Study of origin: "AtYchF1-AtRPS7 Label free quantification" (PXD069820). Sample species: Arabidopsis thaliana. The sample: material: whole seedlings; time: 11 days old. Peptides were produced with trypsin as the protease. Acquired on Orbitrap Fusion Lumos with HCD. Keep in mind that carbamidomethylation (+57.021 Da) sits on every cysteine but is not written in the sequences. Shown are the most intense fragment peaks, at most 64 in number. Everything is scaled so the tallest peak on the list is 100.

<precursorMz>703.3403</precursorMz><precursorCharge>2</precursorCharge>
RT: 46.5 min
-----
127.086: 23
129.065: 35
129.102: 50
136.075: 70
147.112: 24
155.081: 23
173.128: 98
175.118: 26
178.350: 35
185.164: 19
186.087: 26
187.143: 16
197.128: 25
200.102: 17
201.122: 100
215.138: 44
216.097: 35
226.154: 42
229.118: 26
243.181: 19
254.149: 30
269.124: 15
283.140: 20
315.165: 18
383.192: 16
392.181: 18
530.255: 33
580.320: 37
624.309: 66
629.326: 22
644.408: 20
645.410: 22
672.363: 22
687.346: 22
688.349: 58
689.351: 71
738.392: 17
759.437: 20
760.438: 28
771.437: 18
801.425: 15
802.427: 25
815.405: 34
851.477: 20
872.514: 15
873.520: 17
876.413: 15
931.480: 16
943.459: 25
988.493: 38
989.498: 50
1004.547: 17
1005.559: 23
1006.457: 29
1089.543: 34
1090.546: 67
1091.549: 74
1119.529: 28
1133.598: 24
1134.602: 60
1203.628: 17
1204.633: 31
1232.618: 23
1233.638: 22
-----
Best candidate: DIYAQWVPEER (prob. 99%)
PTMs: none
Elemental formula: C64H92N16O20
Precursor mass error: -0.9 ppm
Matched intensity: 19%
Cleavages seen: 7 of 10
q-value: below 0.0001
Protein: UDP-glucose 6-dehydrogenase 3 (UGD3, Q9LF33)
Location: 193-203
Protein's organism: Arabidopsis thaliana
Order not shown by the fragments: D1-I2, P8-E10
Matched peaks: 136.075 Imm-Y, 175.118 y1+, 201.122 a2+, 229.118 b2+, 315.165 y5++, 392.181 b3+, 530.255 y4+, 629.326 y5+, 815.405 y6+, 876.413 b7+, 943.459 y7+